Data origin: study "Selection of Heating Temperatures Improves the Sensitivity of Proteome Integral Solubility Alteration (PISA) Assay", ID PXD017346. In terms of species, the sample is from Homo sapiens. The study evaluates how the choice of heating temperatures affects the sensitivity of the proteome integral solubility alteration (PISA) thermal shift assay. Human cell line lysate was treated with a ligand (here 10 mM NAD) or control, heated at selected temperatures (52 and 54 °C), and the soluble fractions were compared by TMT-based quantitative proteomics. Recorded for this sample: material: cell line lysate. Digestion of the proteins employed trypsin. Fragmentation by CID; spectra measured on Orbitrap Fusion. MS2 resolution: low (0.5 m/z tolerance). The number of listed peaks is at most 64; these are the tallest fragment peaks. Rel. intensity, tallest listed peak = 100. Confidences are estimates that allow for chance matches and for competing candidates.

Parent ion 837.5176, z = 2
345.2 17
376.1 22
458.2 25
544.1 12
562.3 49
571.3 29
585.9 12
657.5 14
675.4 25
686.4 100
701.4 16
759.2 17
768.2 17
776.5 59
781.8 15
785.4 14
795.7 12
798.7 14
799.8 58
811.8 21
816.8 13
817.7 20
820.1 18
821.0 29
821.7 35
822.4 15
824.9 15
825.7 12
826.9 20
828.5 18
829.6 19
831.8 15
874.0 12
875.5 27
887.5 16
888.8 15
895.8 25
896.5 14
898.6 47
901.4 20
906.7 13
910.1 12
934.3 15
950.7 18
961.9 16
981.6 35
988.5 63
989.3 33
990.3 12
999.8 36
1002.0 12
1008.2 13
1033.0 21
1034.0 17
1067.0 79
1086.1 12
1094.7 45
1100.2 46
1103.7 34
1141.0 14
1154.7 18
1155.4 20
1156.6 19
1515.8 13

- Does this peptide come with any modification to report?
  Yes. What should be reported: a TMT 6/10/11-plex tag on the N-terminus and a TMT 6/10/11-plex tag on K10.

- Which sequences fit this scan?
  (tmt)-DLIDLVTLWK(tmt)
Estimated confidence: almost certain, 99%

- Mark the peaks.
  m/z 345.2: b1
m/z 376.1: y1
m/z 458.2: b2
m/z 562.3: y2
m/z 571.3: b3
m/z 657.5: y3-H2O
m/z 675.4: y3
m/z 686.4: b4
m/z 776.5: y4
m/z 828.5: p-H2O++
m/z 875.5: y5
m/z 898.6: b6
m/z 981.6: b7-H2O
m/z 988.5: y6
m/z 1094.7: b8-H2O
m/z 1103.7: y7

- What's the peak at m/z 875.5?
  mz=875.5; ion=y5; description=the last 5 residues (VTLWK), charge 1+

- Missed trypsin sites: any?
  The peptide contains none.

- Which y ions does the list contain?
  y1, y2, y3, y4, y5, y6 and y7.

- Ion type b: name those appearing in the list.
  b1, b2, b3, b4 and b6.